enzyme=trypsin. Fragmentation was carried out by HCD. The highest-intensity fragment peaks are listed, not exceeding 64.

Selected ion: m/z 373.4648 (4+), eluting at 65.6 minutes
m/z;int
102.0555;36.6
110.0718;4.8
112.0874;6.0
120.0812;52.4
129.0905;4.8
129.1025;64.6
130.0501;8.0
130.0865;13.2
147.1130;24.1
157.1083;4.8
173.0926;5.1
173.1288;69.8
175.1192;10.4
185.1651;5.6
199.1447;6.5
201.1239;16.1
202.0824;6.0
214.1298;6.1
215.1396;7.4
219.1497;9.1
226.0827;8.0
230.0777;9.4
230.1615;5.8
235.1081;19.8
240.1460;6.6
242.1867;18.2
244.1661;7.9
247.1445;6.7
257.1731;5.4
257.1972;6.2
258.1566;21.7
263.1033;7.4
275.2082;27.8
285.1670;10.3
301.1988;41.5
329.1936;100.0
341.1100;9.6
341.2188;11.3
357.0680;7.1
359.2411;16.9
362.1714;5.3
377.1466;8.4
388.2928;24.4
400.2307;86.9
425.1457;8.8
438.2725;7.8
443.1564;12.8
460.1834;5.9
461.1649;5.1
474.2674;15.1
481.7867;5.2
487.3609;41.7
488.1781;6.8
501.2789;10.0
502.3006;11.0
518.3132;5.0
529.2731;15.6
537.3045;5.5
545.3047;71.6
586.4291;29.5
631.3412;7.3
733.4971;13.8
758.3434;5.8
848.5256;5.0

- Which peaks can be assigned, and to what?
  147.11: y1
275.21: y2
388.29: y3
487.36: y4
586.43: y5
733.50: y6
848.53: y7
481.79: y8^2
258.16: b2
329.19: b3
400.23: b4
529.27: b5
758.34: b7
129.10: y1-H2O
130.09: y1-NH3
257.20: y2-H2O
537.30: y9-H2O^2
240.15: b2-H2O
230.16: a2
301.20: a3
501.28: a5
173.09: int(TA)
199.14: int(VV)
202.08: int(ND-CO)
219.15: int(FV-CO)
230.08: int(ND)
235.11: int(DF-CO)
242.19: int(LK)
247.14: int(FV)
263.10: int(DF)
362.17: int(DFV)
377.15: int(NDF)
102.06: imm E
112.09: imm R-NH3
120.08: imm F

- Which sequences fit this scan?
  RTAAENDFVVLKK
Posterior probability: 99%

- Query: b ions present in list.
  b2, b3, b4, b5 and b7.

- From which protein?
  Keratin, type II cytoskeletal 4 (KRT4, P19013), residues 234 to 246.

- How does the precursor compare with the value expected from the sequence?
  The mass error is +3.2 ppm, as the calculated m/z is 373.4636.